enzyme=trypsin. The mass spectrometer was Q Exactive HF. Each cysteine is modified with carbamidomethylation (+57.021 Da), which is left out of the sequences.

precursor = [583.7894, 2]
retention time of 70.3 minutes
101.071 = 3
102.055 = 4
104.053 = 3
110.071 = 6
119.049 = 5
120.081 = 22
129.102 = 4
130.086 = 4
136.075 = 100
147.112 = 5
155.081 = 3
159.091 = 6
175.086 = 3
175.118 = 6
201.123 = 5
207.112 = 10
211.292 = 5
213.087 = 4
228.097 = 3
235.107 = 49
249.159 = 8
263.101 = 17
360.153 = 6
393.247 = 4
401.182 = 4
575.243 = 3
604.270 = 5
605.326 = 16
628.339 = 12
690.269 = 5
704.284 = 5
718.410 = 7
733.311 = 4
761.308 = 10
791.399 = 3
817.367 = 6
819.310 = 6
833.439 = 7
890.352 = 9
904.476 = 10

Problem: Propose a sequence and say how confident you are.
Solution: DFADLPDFVK
Certainty: 99%
Lower-ranked matches: none

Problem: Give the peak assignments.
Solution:
147.112	y1
393.247	y3
605.326	y5
718.410	y6
833.439	y7
904.476	y8
263.101	b2
129.102	y1-H2O
130.086	y1-NH3
235.107	a2
360.153	PDF internal
120.081	immonium F

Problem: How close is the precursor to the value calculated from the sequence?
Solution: m/z (calc) = 583.7900; error = -1.1 ppm.

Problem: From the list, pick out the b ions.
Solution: b2.

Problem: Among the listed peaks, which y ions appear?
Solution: y1, y3, y5, y6, y7 and y8.